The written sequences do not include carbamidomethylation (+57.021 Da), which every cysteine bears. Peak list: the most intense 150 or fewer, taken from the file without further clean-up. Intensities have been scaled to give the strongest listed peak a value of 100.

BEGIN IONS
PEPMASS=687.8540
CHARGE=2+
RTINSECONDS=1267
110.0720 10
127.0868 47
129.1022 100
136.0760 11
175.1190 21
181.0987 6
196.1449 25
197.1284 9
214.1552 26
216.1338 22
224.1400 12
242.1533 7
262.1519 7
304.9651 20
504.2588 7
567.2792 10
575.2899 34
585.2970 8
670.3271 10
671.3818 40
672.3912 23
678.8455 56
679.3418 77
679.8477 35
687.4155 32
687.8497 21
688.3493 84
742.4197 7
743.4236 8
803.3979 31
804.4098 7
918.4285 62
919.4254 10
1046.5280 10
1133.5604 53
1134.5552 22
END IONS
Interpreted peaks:
| m/z | ion |
|---|---|
| 175.1190 | y1 |
| 214.1552 | a2 |
| 216.1338 | internal-SK |
| 224.1400 | b2-18 |
| 242.1533 | b2 |
| 262.1519 | y2 |
| 504.2588 | y4 |
| 567.2792 | y10(2+) |
| 575.2899 | y5 |
| 678.8455 | prec-18(2+) |
| 679.3418 | prec-17(2+) |
| 679.8477 | prec-17(2+) iso1 |
| 687.8497 | prec(2+) |
| 803.3979 | y7 |
| 918.4285 | y8 |
| 919.4254 | y8 iso1 |
| 1046.5280 | y9 |
| 1133.5604 | y10 |
| 1134.5552 | y10 iso1 |
Suggested sequence: QLSKDDIANQSR [99%]
Molecular formula: C55H95N19O22
Error: +2.6 ppm
Share of listed intensity explained: 54%
Cleavages seen: 8 of 11
Protein: Bcl-2 Bcl-2 homology region 1-3 domain-containing protein (DPMN_011455, A0A9D4N3Z9)
Protein positions: 16-27
Order not shown by the fragments: Q1-L2, D6-I7, N9-Q10

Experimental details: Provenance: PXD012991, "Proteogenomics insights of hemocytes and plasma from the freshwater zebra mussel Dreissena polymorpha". This sample is of Dreissena polymorpha origin. Digested with trypsin. Spectra were acquired on Q Exactive.